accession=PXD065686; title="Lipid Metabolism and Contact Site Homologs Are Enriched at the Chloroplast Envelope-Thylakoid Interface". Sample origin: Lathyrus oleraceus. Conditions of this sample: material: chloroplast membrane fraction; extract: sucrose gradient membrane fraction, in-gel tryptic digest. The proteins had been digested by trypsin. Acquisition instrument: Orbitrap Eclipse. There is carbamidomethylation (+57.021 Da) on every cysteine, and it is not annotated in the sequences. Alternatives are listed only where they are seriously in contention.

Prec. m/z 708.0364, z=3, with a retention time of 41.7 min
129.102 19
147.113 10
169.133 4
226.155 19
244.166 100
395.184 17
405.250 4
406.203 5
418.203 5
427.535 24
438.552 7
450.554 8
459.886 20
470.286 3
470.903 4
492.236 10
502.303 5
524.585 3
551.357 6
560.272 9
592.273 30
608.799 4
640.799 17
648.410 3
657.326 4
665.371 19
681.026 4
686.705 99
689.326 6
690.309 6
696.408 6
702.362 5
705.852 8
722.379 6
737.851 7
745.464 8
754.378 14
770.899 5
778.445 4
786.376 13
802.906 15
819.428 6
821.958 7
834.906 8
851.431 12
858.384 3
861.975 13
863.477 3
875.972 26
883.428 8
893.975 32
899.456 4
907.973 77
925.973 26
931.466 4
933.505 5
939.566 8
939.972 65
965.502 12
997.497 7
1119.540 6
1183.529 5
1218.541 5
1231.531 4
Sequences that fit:
* KGM[+15.9949]M[+15.9949]SGQFQRPPPPPPLPK [0.99]
Mods: oxidation on M3 and oxidation on M4
Molecular formula: C95H152N26O25S2
Precursor mass error: +0.5 ppm
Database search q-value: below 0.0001
Protein: Protein hhl1 (KIW84_052824, A0A9D4WT78)
Neutral mass: 2121.087 Da
Order taken from the database: G2-M4, G6-R10
Identified fragments:
129.10 → y1-H2O
147.11 → y1
226.16 → y2-H2O
244.17 → y2
405.25 → int(PPPL)
470.29 → y9²⁺
502.30 → int(PPPPL)
551.36 → y5
592.27 → b10²⁺
640.80 → b11²⁺
648.41 → y6
686.71 → precursor-CH4SO³⁺
689.33 → b12²⁺
702.36 → precursor-NH3³⁺
737.85 → b13²⁺
745.46 → y7
778.45 → y14²⁺
786.38 → b14²⁺
821.96 → y15²⁺
834.91 → b15²⁺
883.43 → b16²⁺
931.47 → b17-NH3²⁺
939.57 → y9
939.97 → b17²⁺
965.50 → y18-CH4SO²⁺
997.50 → y18²⁺
1119.54 → b10-CH4SO
1183.53 → b10